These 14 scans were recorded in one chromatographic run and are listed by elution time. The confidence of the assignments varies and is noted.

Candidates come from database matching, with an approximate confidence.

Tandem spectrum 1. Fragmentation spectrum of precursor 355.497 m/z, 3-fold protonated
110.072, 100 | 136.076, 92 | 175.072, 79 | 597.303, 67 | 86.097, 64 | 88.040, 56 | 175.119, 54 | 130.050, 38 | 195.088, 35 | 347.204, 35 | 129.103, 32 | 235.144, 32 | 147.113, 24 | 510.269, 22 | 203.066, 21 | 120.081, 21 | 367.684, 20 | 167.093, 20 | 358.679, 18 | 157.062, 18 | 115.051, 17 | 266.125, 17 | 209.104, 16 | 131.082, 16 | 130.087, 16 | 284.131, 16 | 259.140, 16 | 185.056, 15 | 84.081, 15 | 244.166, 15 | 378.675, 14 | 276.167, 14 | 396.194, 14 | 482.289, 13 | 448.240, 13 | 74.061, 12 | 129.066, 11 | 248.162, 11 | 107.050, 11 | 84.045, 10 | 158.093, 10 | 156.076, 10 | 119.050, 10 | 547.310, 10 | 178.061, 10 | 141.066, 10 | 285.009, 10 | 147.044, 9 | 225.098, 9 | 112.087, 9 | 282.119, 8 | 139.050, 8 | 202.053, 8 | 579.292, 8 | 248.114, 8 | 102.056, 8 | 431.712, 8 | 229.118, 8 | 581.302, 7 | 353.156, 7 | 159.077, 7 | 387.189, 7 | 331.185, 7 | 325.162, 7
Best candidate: not identified

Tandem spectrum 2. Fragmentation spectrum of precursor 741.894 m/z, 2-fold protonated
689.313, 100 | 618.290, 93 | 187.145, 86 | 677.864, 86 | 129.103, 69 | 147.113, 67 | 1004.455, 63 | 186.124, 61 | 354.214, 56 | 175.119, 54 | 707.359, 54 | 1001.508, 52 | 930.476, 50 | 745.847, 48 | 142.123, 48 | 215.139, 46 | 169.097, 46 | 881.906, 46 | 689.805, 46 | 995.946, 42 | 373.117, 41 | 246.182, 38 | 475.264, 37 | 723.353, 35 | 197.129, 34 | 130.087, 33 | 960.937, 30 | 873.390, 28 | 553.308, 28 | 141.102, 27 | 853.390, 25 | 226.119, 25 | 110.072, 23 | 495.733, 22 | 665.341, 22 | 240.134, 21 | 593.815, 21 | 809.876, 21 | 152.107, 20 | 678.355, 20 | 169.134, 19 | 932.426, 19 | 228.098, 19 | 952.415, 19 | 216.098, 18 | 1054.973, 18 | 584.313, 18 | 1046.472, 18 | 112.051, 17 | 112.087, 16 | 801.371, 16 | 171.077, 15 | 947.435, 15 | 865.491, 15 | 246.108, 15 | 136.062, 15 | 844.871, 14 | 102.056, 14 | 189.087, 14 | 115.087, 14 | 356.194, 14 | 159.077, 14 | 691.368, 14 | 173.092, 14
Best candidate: GAPAK[Carbamidomethyl]AGAIAPC[Carbamidomethyl]DVK - 0.90
Monoisotopic mass: 1481.7660 Da; Matched intensity: 32%; Bond coverage: 8 of 14; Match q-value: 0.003; Source protein: Large ribosomal subunit protein uL10 (rplp-0, Q93572); Protein positions: 108-122
Annotation: 147.11 [y1+ +K]; 246.18 [y2+ +V]; 618.29 [y5+ +PC[Carbamidomethyl]D]; 930.48 [y9+]; 1001.51 [y10+ +A]; 593.82 [y11++ +K[Carbamidomethyl]]; 677.86 [y13++ +PA]; 226.12 [b3+ +GAP]; 553.31 [b6+ +AK[Carbamidomethyl]A]; 865.49 [b10+]; 129.10 [y1-H2O+]; 130.09 [y1-NH3+]; 240.13 [internal-APA]; 354.21 [internal-PAK[Carbamidomethyl]]; 373.12 [internal-PC[Carbamidomethyl]D]

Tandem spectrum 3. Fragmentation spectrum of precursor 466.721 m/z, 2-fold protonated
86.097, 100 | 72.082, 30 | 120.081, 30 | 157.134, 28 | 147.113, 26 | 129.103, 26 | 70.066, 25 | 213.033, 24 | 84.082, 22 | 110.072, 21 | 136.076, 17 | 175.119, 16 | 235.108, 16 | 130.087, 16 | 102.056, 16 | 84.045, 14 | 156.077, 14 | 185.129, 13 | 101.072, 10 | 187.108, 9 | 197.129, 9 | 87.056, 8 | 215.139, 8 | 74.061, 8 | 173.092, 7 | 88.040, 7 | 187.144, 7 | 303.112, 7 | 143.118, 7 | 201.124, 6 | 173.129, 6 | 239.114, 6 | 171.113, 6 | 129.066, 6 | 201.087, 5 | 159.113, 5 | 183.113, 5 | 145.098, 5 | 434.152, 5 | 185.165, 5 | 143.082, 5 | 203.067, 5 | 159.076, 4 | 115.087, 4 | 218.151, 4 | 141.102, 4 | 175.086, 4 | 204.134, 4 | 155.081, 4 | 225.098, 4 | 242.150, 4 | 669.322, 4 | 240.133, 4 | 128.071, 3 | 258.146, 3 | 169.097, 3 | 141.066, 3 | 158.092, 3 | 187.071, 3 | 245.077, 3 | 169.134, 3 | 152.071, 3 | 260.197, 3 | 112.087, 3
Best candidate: LANSLMM[Oxidation]H - 0.35; else none of these - 0.65
Annotation: 156.08 [y1+ +H]; 303.11 [y2+ +M[Oxidation]]; 434.15 [y3+ +M]; 185.13 [b2+ +LA]; 239.11 [y2-CH4SO+]; 157.13 [a2+]; 86.10 [L/I immonium]; 87.06 [N immonium]; 110.07 [H immonium]

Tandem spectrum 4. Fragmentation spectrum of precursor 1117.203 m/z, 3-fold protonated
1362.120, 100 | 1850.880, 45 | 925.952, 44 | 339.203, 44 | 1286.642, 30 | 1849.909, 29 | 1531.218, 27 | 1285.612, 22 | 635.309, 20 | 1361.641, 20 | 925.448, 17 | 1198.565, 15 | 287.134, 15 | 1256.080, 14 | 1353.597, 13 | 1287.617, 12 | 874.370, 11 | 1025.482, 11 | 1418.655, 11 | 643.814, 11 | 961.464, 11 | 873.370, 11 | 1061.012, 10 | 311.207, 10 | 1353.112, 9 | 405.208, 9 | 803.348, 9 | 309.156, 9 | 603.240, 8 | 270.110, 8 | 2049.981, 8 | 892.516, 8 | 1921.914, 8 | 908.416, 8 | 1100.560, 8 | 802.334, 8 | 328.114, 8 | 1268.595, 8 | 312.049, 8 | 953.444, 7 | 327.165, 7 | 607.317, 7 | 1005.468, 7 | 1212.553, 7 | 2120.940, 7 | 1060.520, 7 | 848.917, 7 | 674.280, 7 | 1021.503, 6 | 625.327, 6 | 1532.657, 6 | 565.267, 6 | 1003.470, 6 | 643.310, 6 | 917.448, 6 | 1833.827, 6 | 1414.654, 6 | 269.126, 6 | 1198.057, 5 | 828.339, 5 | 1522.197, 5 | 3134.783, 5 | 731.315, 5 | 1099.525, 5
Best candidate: NATPQIPDDFQAGAAPGGPQQ[Deamidated]PGQGQRQEGNSK as its M+2 isotope - 0.75; else NATPQIPDDFQAGAAPGGPQ[Deamidated]QPGQGQRQEGNSK as its M+2 isotope - 0.10
Source protein: ATPase family AAA domain-containing protein 3 (atad-3, Q20748); Protein positions: 10-42
Annotation (top candidate): 405.21 [y4+]; 1285.61 [y12+]; 643.31 [y12++]; 1414.65 [y13+ +Q[Deamidated]]; 848.92 [y16++ +GPQ]; 1850.88 [y18+ +PG]; 925.95 [y18++]; 1921.91 [y19+ +A]; 961.46 [y19++]; 2049.98 [y21+ +GA]; 1025.48 [y21++]; 1061.01 [y22++ +A]; 1198.57 [y24++ +FQ]; 1256.08 [y25++ +D]; 1362.12 [y27++ +PD]; 1418.66 [y28++ +I]; 1531.22 [y30++ +PQ]; 287.13 [b3+ +NAT]; 625.33 [b6+ +PQI]; 1099.53 [b10+]; 1268.60 [y12-NH3+]; 1833.83 [y18-NH3+]; 1353.11 [y27-H2O++]; 1353.60 [y27-NH3++]; 1522.20 [y30-H2O++]; 269.13 [b3-H2O+]; 270.11 [b3-NH3+]; 607.32 [b6-H2O+]; 309.16 [internal-PGGP]; 327.17 [internal-TPQ]; 328.11 [internal-PDD]; 339.20 [internal-PQI]; 603.24 [internal-PDDFQ]; 674.28 [internal-PDDFQA]; 643.81 [y12++ 13C]

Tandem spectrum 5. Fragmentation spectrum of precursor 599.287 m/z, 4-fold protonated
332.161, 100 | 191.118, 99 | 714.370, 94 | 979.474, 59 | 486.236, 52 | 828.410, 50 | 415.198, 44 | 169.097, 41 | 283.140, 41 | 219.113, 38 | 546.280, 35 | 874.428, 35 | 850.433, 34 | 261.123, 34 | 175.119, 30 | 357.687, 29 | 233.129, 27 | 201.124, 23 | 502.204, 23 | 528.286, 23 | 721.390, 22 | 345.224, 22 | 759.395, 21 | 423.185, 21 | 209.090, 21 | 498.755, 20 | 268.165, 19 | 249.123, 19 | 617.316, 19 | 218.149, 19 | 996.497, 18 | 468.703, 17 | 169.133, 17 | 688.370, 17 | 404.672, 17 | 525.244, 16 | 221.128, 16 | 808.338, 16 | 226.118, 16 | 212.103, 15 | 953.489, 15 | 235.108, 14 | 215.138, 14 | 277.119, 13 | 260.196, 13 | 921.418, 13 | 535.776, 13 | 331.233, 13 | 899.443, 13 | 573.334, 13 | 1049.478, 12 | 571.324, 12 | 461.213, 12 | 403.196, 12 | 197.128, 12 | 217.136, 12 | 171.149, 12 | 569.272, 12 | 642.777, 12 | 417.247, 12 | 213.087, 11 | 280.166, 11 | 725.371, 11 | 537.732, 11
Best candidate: LPNAHC[Carbamidomethyl]LDQFSNPANPAAHYR as its M+1 isotope - 0.85; else none of these - 0.15
Monoisotopic mass: 2392.1131 Da; Matched intensity: 29%; Bond coverage: 9 of 20; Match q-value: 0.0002; Source protein: Cysteine synthase 3 (cysl-3, O01592); Protein positions: 140-160
Annotation: 175.12 [y1+ +R]; 546.28 [y4+ +AHY]; 617.32 [y5+ +A]; 714.37 [y6+ +P]; 357.69 [y6++]; 828.41 [y7+ +N]; 899.44 [y8+ +A]; 996.50 [y9+ +P]; 498.76 [y9++]; 921.42 [b8+]; 461.21 [b8++]; 1049.48 [b9+ +Q]; 525.24 [b9++]; 979.47 [y9-NH3+]; 283.14 [internal-PNA]

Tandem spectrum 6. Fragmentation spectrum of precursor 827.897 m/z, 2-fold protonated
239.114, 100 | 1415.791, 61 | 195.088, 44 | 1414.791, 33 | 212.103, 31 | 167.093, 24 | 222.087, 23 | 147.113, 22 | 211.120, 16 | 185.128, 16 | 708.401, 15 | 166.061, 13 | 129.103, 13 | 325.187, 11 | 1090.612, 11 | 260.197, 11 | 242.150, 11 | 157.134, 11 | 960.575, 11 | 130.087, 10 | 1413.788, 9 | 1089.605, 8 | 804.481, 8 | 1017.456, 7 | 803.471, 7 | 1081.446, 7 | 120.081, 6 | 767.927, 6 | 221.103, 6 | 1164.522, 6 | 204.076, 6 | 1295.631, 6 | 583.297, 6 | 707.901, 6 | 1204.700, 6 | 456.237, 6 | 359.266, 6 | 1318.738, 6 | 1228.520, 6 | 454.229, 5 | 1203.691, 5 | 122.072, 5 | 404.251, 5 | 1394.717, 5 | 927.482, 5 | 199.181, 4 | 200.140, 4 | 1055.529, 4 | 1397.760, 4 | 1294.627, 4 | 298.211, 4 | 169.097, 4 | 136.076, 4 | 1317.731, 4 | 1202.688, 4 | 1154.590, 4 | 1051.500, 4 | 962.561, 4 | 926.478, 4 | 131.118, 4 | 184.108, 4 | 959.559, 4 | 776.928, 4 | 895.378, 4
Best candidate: ALIQFGENDM[Oxidation]DSAVK as its M+1 isotope - 0.90
Monoisotopic mass: 1652.7716 Da; Matched intensity: 16%; Bond coverage: 7 of 14; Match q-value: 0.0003; Source protein: Elongation factor Ts, mitochondrial (tsfm-1, Q20819); Protein positions: 47-61
Annotation: 147.11 [y1+ +K]; 404.25 [y4+ +SAV]; 895.38 [y8+]; 1081.45 [y10+ +GE]; 1228.52 [y11+ +F]; 185.13 [b2+ +AL]; 298.21 [b3+ +I]; 129.10 [y1-H2O+]; 130.09 [y1-NH3+]; 1017.46 [y10-CH4SO+]; 1164.52 [y11-CH4SO+]; 157.13 [a2+]; 120.08 [F immonium]

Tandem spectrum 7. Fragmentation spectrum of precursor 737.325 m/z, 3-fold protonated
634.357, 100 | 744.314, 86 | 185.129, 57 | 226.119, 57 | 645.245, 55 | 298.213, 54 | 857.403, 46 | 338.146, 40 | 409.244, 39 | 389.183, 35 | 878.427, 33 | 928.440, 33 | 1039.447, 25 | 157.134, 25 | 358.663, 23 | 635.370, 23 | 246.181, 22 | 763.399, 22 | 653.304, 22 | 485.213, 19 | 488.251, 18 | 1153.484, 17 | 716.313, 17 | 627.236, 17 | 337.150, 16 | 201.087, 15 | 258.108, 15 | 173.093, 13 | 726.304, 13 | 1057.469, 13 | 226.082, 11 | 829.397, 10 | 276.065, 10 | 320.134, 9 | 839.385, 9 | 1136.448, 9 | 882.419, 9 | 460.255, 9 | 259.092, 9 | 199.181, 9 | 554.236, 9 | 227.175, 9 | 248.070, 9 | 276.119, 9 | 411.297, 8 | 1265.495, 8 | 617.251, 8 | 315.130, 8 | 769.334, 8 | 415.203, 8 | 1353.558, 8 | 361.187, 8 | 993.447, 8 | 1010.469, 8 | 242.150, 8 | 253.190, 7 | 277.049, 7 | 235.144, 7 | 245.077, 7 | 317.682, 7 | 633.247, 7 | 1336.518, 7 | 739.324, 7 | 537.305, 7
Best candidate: EAHFC[Carbamidomethyl]VLAEN[Deamidated]C[Carbamidomethyl]DEPQYVK - 0.95
Monoisotopic mass: 2208.9456 Da; Matched intensity: 70%; Bond coverage: 14 of 17; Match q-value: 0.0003; Source protein: Small ribosomal subunit protein eS12 (rps-12, P49196); Protein positions: 54-71
Annotation: 246.18 [y2+ +VK]; 409.24 [y3+ +Y]; 537.31 [y4+ +Q]; 634.36 [y5+ +P]; 317.68 [y5++]; 763.40 [y6+ +E]; 878.43 [y7+ +D]; 1153.48 [y9+ +N[Deamidated]C[Carbamidomethyl]]; 1353.56 [y11+ +AE]; 201.09 [b2+ +EA]; 338.15 [b3+ +H]; 485.21 [b4+ +F]; 645.25 [b5+ +C[Carbamidomethyl]]; 744.31 [b6+ +V]; 857.40 [b7+ +L]; 928.44 [b8+ +A]; 1057.47 [b9+ +E]; 1136.45 [y9-NH3+]; 1265.50 [y10-NH3+]; 633.25 [y10-NH3++]; 320.13 [b3-H2O+]; 627.24 [b5-H2O+]; 726.30 [b6-H2O+]; 839.39 [b7-H2O+]; 173.09 [a2+]; 617.25 [a5+]; 157.13 [internal-LA-CO]; 185.13 [internal-LA]; 226.12 [internal-PQ]; 245.08 [internal-EN[Deamidated]]; 248.07 [internal-N[Deamidated]C[Carbamidomethyl]-CO]; 276.07 [internal-N[Deamidated]C[Carbamidomethyl]]; 389.18 [internal-PQY]; 488.25 [internal-PQYV]

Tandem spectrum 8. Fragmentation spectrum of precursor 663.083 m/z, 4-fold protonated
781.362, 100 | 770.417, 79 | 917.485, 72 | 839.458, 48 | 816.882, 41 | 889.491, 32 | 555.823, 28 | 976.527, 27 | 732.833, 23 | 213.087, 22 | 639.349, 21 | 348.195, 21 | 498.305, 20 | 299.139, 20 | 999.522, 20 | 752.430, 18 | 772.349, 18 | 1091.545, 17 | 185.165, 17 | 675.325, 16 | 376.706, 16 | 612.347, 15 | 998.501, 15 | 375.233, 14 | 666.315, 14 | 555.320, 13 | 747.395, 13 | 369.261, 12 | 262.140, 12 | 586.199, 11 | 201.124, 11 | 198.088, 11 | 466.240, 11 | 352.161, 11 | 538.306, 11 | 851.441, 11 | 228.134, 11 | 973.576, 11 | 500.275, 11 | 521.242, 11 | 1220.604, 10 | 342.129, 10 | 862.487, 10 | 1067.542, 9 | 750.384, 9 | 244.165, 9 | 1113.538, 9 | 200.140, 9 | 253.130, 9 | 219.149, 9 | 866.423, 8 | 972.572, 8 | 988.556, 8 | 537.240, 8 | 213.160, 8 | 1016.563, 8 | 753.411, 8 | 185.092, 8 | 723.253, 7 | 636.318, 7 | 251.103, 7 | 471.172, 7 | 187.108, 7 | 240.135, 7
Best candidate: RLVENTGFVAPDEEDHSLTYSIR as its M+1 isotope - 0.99
Monoisotopic mass: 2647.2878 Da; Matched intensity: 74%; Bond coverage: 17 of 22; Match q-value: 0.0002; Source protein: WD repeat-containing protein 46 (wdr-46, Q19873); Protein positions: 123-145
Annotation: 375.23 [y3+ +SIR]; 538.31 [y4+ +Y]; 639.35 [y5+ +T]; 752.43 [y6+ +L]; 839.46 [y7+ +S]; 976.53 [y8+ +H]; 1091.55 [y9+ +D]; 1220.60 [y10+ +E]; 675.33 [y11++ +E]; 732.83 [y12++ +D]; 781.36 [y13++ +P]; 521.24 [y13+++]; 816.88 [y14++ +A]; 866.42 [y15++ +V]; 369.26 [b3+ +RLV]; 498.31 [b4+ +E]; 612.35 [b5+ +N]; 770.42 [b7+ +TG]; 917.49 [b8+ +F]; 1016.56 [b9+ +V]; 666.32 [y11-H2O++]; 772.35 [y13-H2O++]; 348.20 [b6-H2O++]; 376.71 [b7-H2O++]; 999.52 [b9-NH3+]; 500.28 [b9-NH3++]; 889.49 [a8+]; 988.56 [a9+]; 185.09 [internal-PD-CO]; 185.17 [internal-LV-CO]; 201.12 [internal-SL]; 213.09 [internal-PD]; 213.16 [internal-LV]; 251.10 [internal-YS]; 342.13 [internal-PDE]; 471.17 [internal-PDEE]; 586.20 [internal-PDEED]

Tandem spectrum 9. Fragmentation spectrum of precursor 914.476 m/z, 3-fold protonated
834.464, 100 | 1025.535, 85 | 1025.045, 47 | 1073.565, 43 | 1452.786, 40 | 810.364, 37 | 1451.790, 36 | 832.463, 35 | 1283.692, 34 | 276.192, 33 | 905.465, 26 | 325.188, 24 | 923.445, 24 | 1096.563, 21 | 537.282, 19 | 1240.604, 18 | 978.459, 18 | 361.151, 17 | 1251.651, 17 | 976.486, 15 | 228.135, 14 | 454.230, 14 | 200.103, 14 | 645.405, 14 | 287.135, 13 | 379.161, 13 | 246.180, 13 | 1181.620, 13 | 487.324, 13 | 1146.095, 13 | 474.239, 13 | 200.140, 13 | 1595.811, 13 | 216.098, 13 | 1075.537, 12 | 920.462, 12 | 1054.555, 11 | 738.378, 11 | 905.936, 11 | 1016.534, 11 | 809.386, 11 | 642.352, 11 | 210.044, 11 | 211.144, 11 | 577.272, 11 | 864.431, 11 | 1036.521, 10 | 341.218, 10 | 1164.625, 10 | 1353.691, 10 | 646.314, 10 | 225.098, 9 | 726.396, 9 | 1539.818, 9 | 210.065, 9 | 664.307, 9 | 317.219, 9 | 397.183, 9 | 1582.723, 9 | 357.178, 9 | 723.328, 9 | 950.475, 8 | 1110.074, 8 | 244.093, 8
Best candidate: YSQAAGLPLN[Deamidated]EGSPAPLPSEDRAISAK as its M+1 isotope - 0.50; else YSQAAGLPLNEGSPAPLPSEDRAISAK as its M+2 isotope - 0.40
Source protein: Mitochondrial Ribosomal Protein, Large (mrpl-12, O18180); Protein positions: 19-45
Annotation (top candidate): 645.41 [y6+]; 1073.57 [y10+]; 537.28 [y10++]; 1283.69 [y12+ +PL]; 642.35 [y12++]; 1451.79 [y14+ +PA]; 726.40 [y14++]; 1595.81 [y16+ +GS]; 920.46 [y18++ +N[Deamidated]E]; 1025.54 [y20++ +PL]; 1146.10 [y23++ +AGL]; 1181.62 [y24++ +A]; 379.16 [b3+ +YSQ]; 200.14 [y2-H2O+]; 1016.53 [y20-H2O++]; 361.15 [b3-H2O+]; 200.10 [internal-AAG]; 287.14 [internal-SQA]; 1452.79 [y14+ 13C]

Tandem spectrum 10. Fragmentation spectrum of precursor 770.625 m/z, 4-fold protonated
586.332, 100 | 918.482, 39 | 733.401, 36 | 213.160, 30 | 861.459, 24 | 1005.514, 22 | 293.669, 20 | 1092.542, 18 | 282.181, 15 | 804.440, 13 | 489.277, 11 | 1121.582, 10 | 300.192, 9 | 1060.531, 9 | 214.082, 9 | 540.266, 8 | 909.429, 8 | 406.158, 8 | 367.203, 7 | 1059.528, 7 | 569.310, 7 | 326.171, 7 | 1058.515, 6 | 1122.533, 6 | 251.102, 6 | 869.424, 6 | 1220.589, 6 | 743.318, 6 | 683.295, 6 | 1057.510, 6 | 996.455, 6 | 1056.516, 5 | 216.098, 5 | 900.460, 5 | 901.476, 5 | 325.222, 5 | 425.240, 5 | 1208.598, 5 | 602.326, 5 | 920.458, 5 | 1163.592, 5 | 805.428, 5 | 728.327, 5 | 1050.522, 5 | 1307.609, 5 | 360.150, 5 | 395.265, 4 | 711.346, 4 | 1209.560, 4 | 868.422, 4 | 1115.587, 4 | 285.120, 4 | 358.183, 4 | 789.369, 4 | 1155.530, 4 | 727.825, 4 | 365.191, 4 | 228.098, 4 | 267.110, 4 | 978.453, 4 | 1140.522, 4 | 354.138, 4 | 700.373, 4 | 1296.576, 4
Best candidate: LVSILEEHEASSGSSSASSGASSGGAFPSNIR as its M+1 isotope - 0.90
Monoisotopic mass: 3077.4538 Da; Matched intensity: 64%; Bond coverage: 13 of 31; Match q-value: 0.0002; Source protein: SCP2 domain-containing protein (dhs-28, Q21481); Protein positions: 289-320
Annotation: 489.28 [y4+]; 586.33 [y5+ +P]; 293.67 [y5++]; 733.40 [y6+ +F]; 367.20 [y6++]; 804.44 [y7+ +A]; 861.46 [y8+ +G]; 918.48 [y9+ +G]; 1005.51 [y10+ +S]; 1092.54 [y11+ +S]; 1163.59 [y12+ +A]; 1220.59 [y13+ +G]; 213.16 [b2+ +LV]; 300.19 [b3+ +S]; 1121.58 [b10+]; 569.31 [y5-NH3+]; 900.46 [y9-H2O+]; 282.18 [b3-H2O+]; 395.27 [b4-H2O+]; 711.35 [b14-H2O++]; 216.10 [internal-SGA]; 267.11 [internal-EH]

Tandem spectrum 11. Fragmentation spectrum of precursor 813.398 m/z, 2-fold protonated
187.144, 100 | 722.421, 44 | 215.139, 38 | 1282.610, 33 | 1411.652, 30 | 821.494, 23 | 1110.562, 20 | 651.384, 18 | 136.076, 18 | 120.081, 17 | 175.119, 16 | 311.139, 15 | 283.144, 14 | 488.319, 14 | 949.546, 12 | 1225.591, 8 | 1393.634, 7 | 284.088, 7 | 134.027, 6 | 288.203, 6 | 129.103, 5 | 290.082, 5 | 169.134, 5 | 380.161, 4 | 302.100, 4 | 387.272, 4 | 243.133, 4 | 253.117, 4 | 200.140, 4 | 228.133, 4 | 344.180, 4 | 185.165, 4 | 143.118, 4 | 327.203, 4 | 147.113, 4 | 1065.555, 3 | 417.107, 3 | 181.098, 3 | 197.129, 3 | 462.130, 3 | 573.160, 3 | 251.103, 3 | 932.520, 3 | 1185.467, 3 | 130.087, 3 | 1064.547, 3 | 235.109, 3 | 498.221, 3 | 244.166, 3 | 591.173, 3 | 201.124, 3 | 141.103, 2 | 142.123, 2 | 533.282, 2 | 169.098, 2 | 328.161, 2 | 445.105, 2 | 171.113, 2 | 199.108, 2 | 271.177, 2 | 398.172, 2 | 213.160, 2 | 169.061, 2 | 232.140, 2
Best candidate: TLEGDC[Carbamidomethyl]Q[Deamidated]VAYTVIR - 0.99
Monoisotopic mass: 1624.7767 Da; Matched intensity: 74%; Bond coverage: 11 of 13; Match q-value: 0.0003
Annotation: 175.12 [y1+ +R]; 288.20 [y2+ +I]; 387.27 [y3+ +V]; 488.32 [y4+ +T]; 651.38 [y5+ +Y]; 722.42 [y6+ +A]; 821.49 [y7+ +V]; 1110.56 [y9+ +C[Carbamidomethyl]Q[Deamidated]]; 1225.59 [y10+ +D]; 1282.61 [y11+ +G]; 1411.65 [y12+ +E]; 215.14 [b2+ +TL]; 344.18 [b3+ +E]; 271.18 [y2-NH3+]; 932.52 [y8-H2O+]; 1393.63 [y12-H2O+]; 197.13 [b2-H2O+]; 498.22 [b5-H2O+]; 187.14 [a2+]; 143.12 [internal-VA-CO]; 171.11 [internal-VA]; 185.17 [internal-VI-CO]; 201.12 [internal-TV]; 213.16 [internal-VI]; 235.11 [internal-AY]; 243.13 [internal-LE]; 284.09 [internal-EGD-H2O]; 290.08 [internal-C[Carbamidomethyl]Q[Deamidated]]; 302.10 [internal-EGD]; 462.13 [internal-EGDC[Carbamidomethyl]]; 136.08 [Y immonium]

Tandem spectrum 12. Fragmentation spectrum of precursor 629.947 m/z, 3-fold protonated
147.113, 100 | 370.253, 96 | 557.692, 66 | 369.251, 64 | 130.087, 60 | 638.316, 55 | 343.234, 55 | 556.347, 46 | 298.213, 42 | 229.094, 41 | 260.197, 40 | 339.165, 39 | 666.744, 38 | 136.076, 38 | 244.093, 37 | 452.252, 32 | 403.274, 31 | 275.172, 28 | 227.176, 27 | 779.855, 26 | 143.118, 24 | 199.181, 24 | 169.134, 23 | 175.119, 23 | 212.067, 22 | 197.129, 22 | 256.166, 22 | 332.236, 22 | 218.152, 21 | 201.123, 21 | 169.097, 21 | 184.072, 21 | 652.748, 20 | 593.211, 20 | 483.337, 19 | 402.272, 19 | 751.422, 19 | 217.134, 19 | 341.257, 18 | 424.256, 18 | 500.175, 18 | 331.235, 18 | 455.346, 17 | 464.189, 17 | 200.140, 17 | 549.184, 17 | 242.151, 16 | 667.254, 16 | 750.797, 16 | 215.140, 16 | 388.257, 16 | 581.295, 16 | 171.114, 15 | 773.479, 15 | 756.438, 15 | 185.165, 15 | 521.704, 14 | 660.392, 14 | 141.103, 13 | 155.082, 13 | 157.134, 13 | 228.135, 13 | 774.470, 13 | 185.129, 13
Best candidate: NNTPFNASDDAFPALGAK, carrying a calcium ion in place of two protons (+37.947 Da) at an undetermined site - 0.40; else none of these - 0.60
Annotation: 147.11 [y1+ +K]; 218.15 [y2+ +A]; 275.17 [y3+ +G]; 388.26 [y4+ +L]; 556.35 [y6+ +PA]; 779.86 [y15++]; 229.09 [b2+ +NN]; 130.09 [y1-NH3+]; 200.14 [y2-H2O+]; 201.12 [y2-NH3+]; 212.07 [b2-NH3+]; 242.15 [internal-ALG]

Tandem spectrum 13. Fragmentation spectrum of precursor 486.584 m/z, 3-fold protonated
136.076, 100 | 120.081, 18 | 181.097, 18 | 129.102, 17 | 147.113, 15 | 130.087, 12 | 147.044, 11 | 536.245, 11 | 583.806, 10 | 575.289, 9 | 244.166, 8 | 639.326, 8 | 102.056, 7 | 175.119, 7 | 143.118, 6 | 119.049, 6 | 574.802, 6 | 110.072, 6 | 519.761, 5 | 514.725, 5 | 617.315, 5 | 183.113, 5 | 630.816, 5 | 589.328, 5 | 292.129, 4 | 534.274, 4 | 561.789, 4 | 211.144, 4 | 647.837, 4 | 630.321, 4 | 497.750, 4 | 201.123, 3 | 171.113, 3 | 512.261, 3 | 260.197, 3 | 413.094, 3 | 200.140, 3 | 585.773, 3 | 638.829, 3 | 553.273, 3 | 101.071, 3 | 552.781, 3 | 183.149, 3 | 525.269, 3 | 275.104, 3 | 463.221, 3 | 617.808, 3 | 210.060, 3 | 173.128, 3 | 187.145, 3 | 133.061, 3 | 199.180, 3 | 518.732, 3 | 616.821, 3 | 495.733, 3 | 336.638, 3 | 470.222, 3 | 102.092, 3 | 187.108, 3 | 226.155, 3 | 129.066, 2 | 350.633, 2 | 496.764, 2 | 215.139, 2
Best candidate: YQVAAEITNAVLK, carrying a calcium ion in place of two protons (+37.947 Da) at an undetermined site - 0.40; else none of these - 0.60
Annotation: 147.11 [y1+ +K]; 260.20 [y2+ +L]; 534.27 [y10++]; 583.81 [y11++ +V]; 647.84 [y12++ +Q]; 292.13 [b2+ +YQ]; 129.10 [y1-H2O+]; 130.09 [y1-NH3+]; 525.27 [y10-H2O++]; 574.80 [y11-H2O++]; 575.29 [y11-NH3++]; 638.83 [y12-H2O++]; 639.33 [y12-NH3++]; 275.10 [b2-NH3+]; 143.12 [internal-VA-CO]; 171.11 [internal-VA]; 187.15 [internal-IT-CO]; 215.14 [internal-IT]; 101.07 [Q immonium]; 136.08 [Y immonium]

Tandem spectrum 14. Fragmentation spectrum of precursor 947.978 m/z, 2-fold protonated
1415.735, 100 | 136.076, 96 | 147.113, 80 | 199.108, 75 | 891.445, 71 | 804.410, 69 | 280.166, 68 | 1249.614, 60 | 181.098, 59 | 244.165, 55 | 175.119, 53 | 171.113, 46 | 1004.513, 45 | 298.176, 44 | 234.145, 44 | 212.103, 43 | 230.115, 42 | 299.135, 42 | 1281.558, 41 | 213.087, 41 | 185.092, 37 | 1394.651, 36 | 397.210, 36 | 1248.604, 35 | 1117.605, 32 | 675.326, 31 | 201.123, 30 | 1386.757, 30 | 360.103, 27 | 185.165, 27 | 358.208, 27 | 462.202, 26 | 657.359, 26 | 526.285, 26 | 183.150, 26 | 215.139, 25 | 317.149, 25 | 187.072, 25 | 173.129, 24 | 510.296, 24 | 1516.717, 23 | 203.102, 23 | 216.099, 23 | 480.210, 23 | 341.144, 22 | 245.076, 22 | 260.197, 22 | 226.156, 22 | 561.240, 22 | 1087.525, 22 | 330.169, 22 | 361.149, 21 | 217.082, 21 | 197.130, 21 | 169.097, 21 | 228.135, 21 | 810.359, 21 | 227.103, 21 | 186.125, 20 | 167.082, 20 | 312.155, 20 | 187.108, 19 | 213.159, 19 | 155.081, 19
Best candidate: YSQTPNSLLSPAMFNPK - 0.90
Monoisotopic mass: 1893.9295 Da; Matched intensity: 37%; Bond coverage: 7 of 16; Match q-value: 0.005; Source protein: Female germline-specific tumor suppressor gld-1 (gld-1, Q17339); Protein positions: 91-107; Cleavage: one end was not made by the enzyme
Annotation: 147.11 [y1+ +K]; 244.17 [y2+ +P]; 358.21 [y3+ +N]; 804.41 [y7+]; 891.45 [y8+ +S]; 1117.61 [y10+ +LL]; 1415.74 [y13+ +PNS]; 480.21 [b4+]; 1004.51 [b9+]; 226.16 [y2-H2O+]; 361.15 [b3-H2O+]; 462.20 [b4-H2O+]; 280.17 [internal-LSP-H2O]; 298.18 [internal-LSP]; 299.14 [internal-PNS]; 317.15 [internal-SQT]; 136.08 [Y immonium]

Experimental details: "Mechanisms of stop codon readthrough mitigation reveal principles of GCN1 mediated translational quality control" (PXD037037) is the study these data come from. Species listed for the study: Caenorhabditis elegans and Homo sapiens. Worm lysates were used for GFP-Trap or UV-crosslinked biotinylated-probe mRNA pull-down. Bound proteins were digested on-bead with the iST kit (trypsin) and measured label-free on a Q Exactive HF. Proteolysis: trypsin. Spectra were recorded on Q Exactive HF using HCD fragmentation.